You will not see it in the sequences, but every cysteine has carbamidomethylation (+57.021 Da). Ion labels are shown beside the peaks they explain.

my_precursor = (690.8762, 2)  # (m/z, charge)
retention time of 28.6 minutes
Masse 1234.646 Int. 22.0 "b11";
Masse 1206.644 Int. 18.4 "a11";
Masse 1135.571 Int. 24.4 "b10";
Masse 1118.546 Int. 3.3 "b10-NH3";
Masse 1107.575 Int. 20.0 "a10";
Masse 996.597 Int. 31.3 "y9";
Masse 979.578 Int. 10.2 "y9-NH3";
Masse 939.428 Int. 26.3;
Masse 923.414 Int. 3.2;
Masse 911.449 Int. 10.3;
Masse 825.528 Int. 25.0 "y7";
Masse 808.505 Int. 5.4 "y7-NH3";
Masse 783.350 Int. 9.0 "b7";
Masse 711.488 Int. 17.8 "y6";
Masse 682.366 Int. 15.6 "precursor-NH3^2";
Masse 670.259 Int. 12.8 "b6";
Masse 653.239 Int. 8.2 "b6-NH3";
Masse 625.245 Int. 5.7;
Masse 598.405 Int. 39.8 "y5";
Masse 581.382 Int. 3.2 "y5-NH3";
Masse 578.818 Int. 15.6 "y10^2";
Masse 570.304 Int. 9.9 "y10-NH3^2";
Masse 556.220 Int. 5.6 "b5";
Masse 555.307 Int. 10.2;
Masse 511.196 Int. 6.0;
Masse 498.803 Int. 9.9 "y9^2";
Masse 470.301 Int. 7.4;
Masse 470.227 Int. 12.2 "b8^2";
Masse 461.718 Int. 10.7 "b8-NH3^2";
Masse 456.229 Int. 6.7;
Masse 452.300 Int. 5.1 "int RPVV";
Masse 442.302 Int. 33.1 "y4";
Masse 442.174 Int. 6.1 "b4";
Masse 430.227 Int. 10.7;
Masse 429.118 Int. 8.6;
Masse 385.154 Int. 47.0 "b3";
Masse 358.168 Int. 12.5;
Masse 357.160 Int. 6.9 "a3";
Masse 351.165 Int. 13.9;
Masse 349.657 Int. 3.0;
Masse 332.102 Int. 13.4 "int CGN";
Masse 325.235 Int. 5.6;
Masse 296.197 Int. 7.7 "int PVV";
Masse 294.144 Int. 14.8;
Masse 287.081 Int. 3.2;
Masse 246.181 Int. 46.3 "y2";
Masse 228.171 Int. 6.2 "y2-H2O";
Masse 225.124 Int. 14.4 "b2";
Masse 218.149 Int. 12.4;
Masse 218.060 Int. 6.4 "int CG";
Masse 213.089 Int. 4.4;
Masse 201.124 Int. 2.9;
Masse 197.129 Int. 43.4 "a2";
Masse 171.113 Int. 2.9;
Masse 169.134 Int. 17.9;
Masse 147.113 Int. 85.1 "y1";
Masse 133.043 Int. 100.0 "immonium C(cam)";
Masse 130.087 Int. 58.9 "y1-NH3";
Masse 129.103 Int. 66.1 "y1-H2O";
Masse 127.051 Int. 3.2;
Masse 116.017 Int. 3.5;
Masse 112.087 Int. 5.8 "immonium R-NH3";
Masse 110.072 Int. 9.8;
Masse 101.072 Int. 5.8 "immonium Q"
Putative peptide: [Gln->pyro-Glu]-QLCGNNIRPVVK (99%)
Modified residues: cyclisation to pyroglutamate on the N-terminus
Chemical formula: C59H101N19O17S
Theoretical neutral mass: 1379.7344 Da
Mass error: +2.5 ppm
Matched intensity: 81%
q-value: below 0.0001
Protein match: Myoferlin (Myof, Q69ZN7)
Position in protein: 210-221
Species: Mus musculus
Order taken from the database: Q1-L2, P9-V10

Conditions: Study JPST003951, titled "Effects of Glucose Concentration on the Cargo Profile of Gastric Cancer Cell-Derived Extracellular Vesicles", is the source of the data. Material from Mus musculus was analysed. enzyme=trypsin. The mass spectrometer used for acquisition was Q Exactive.